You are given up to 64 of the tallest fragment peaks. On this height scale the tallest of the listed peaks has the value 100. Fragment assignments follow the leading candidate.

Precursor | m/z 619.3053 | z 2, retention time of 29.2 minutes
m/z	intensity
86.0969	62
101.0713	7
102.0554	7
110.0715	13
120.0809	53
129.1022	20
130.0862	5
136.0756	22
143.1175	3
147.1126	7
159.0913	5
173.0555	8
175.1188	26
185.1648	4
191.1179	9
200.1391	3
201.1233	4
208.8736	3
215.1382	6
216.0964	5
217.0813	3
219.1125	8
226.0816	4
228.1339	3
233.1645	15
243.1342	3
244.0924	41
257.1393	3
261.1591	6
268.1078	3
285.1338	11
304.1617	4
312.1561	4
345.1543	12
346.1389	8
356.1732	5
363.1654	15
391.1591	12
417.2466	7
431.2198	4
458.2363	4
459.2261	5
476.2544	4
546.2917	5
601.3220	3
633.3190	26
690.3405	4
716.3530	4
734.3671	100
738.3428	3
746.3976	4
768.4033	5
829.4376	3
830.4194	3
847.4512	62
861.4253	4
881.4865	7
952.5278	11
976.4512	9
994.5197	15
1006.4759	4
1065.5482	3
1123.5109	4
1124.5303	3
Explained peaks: {"86.0969": "imm. L/I", "102.0554": "imm. E", "120.0809": "imm. F", "173.0555": "b(2)", "175.1188": "y(1)", "191.1179": "AF-CO internal", "215.1382": "IT internal", "216.0964": "a(3)", "217.0813": "SE internal", "219.1125": "AF internal", "226.0816": "b(3)-H2O", "233.1645": "FI-CO internal", "243.1342": "EI internal", "244.0924": "b(3)", "261.1591": "FI internal", "304.1617": "y(2)", "363.1654": "a(4)", "391.1591": "b(4)", "417.2466": "y(3)", "546.2917": "y(4)", "633.3190": "y(5)", "716.3530": "y(6)-H2O", "734.3671": "y(6)", "829.4376": "y(7)-H2O", "830.4194": "y(7)-NH3", "847.4512": "y(7)", "994.5197": "y(8)", "1065.5482": "y(9)"}
Peptide call: GDAFITSEIER - 99%
Mods: none
Elemental formula: C53H84N14O20
Explained intensity: 70%
Protein match: protein disulfide-isomerase (pdam_00007731, A0A3M6V013)
Stretches of unproven order: G1-D2

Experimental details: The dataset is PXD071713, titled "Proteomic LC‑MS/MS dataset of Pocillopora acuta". The material is from Pocillopora acuta. Sample details: material: whole larvae (pool of 10); time: stage 4 settler. Digestion: trypsin. MS instrument: Q Exactive HF | fragmentation: HCD.